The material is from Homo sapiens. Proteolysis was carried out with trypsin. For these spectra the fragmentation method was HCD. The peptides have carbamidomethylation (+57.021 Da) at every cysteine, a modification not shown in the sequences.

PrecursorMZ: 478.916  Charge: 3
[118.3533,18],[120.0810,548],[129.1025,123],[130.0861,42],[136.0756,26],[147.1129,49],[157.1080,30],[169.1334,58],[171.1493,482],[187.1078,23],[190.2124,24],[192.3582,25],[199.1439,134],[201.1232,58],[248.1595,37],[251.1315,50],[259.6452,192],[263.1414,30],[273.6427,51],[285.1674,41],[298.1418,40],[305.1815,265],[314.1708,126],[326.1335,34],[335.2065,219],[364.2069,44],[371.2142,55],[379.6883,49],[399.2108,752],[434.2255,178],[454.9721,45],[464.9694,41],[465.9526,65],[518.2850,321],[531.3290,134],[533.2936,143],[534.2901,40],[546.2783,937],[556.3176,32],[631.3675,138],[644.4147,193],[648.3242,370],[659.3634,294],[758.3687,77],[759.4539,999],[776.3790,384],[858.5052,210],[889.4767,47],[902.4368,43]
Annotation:
| m/z | ion |
|---|---|
| 546.28 | b4 |
| 399.21 | b3 |
| 120.08 | imm(F) |
| 776.38 | y7 |
| 648.32 | y6 |
| 518.29 | a4 |
| 659.36 | b5 |
| 305.18 | y3 |
| 434.23 | y4 |
| 533.29 | y5 |
| 631.37 | a5 |
| 129.10 | y1-H2O |
| 758.37 | y7-H2O |
| 371.21 | a3 |
| 273.64 | b4 2+ |
| 147.11 | y1 |
| 379.69 | y7-H2O 2+ |
| 130.09 | y1-NH3 |
| 285.17 | b2 |
| 248.16 | y2 |
Best candidate: RQNFLQN(deam)VEGTK 0.95
Modifications: deamidation on N7 | Formula: C61H99N19O21 | Theoretical neutral mass: 1433.7263 Da | Cleavages seen: 10 of 11 | Organism: Homo sapiens | Order not shown by the fragments: R1-Q2